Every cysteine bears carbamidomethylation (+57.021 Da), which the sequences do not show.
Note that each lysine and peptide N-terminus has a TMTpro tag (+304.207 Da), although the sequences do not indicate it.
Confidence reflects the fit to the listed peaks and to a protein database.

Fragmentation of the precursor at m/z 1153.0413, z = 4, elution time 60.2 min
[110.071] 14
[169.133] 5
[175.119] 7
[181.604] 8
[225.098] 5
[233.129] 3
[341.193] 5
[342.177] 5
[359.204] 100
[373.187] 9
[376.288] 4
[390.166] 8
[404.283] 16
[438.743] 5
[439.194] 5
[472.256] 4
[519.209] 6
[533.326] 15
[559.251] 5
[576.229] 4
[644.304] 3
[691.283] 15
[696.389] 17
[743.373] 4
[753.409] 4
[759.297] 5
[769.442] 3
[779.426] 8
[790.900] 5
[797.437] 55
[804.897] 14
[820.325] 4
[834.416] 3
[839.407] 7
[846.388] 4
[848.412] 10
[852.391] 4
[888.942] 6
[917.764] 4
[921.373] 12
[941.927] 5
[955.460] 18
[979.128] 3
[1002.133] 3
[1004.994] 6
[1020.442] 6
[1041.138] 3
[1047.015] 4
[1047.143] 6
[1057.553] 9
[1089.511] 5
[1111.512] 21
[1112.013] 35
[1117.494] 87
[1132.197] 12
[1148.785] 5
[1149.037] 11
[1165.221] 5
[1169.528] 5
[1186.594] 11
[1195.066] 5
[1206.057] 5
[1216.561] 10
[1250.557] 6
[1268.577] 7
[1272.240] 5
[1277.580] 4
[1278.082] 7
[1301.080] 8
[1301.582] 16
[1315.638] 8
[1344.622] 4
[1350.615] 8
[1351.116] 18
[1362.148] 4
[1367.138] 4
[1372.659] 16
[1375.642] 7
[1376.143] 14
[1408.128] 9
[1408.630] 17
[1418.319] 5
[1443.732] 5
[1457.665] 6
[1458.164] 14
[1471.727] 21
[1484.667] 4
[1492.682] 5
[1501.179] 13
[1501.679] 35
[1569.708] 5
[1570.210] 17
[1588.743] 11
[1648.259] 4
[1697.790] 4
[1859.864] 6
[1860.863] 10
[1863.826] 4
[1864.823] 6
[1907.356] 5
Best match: VEYTPYEEGVHSVDVTYDGSPVPSSPFQVPVTEGCDPSR with a sodium ion in place of a proton (+21.982 Da) (unlocalised) (90%)
Protein: Filamin-A (Flna, Q8BTM8); Residues: 1319-1357; Organism: Mus musculus
Ion assignments: 110.07 = H immonium | 175.12 = y1 | 225.10 = internal-HS | 341.19 = y3-H2O | 342.18 = y3-NH3 | 359.20 = y3 | 373.19 = internal-PFQ | 376.29 = a1 | 390.17 = internal-PYE | 404.28 = b1 | 439.19 = internal-HSVD | 472.26 = internal-PFQV | 519.21 = internal-PYEE | 533.33 = b2 | 559.25 = y10++ | 576.23 = internal-PYEEG | 644.30 = internal-PSSPFQ | 691.28 = y6 | 696.39 = b3 | 769.44 = a4 | 779.43 = b4-H2O | 797.44 = b4 | 804.90 = b11++ | 820.33 = y7 | 839.41 = b12-H2O++ | 848.41 = b12++ | 888.94 = b13-H2O++ | 921.37 = y8 | 955.46 = b14++ | 1004.99 = b15++ | 1020.44 = y9 | 1057.55 = b6 | 1117.49 = y10 | 1148.79 = precursor-NH3++++ | 1149.04 = precursor-NH3++++ 13C | 1186.59 = b7 | 1216.56 = y11 | 1250.56 = y23++ | 1268.58 = b20-H2O++ | 1277.58 = b20++ | 1278.08 = b20++ 13C | 1301.08 = y24++ | 1301.58 = y24++ 13C | 1315.64 = b8 | 1344.62 = y12 | 1350.62 = y25++ | 1351.12 = y25++ 13C | 1372.66 = b9 | 1375.64 = b22++ | 1376.14 = b22++ 13C | 1408.13 = y26++ | 1408.63 = y26++ 13C | 1443.73 = a10 | 1457.67 = y27++ | 1458.16 = y27++ 13C | 1471.73 = b10 | 1501.18 = y28++ | 1501.68 = y28++ 13C | 1569.71 = y29++ | 1588.74 = y14 | 1859.86 = y17 | 1860.86 = y17 13C

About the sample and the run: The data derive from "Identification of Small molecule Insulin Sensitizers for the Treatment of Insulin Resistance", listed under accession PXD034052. Species sampled: Mus musculus. Experimental condition: multiplex: pooled TMTpro-16plex channels of mixed experimental conditions. For digestion, trypsin was used. Which instrument and fragmentation? Orbitrap Eclipse and HCD.